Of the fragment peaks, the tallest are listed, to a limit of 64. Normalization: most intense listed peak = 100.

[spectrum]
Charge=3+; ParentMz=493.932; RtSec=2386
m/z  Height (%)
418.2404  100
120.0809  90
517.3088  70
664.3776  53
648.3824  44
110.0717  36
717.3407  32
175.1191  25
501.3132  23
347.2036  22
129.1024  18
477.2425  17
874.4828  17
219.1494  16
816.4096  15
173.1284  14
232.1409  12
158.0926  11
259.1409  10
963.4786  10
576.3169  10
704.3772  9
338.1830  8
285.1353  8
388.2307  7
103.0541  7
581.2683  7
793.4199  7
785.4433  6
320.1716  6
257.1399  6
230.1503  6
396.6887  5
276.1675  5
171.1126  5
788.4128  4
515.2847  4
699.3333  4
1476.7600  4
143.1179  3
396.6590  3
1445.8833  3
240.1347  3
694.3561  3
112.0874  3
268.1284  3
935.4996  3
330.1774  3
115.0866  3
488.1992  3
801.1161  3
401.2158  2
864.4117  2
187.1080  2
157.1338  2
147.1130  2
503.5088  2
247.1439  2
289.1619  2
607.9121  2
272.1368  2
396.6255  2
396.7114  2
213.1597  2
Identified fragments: 112.09 is imm R-NH3, 120.08 is imm F, 143.12 is int VA-CO, 158.09 is y1-NH3, 171.11 is int VA, 175.12 is y1, 187.11 is int VS, 219.15 is int VF-CO, 230.15 is b2, 247.14 is int VF, 259.14 is y2-NH3, 276.17 is y2, 330.18 is y3-NH3, 347.20 is y3, 401.22 is y4-NH3, 418.24 is y4, 515.28 is b5, 517.31 is y5, 664.38 is y6, 699.33 is b7-H2O, 717.34 is b7, 788.41 is a8, 816.41 is b8, 963.48 is b9
Best candidate: TKEGVSDVFVAATR (98%)
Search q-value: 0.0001
Probable second peptide in the scan: SQIHDIVLVGGSTR [z=3] - 477.24 is y5, 581.27 is b5, 694.36 is b6, 793.42 is b7

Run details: The material is from Schistosoma mansoni. Experimental condition: material: esophageal fragment; time: adult, 45 days after mouse infection. The proteins were cleaved with trypsin.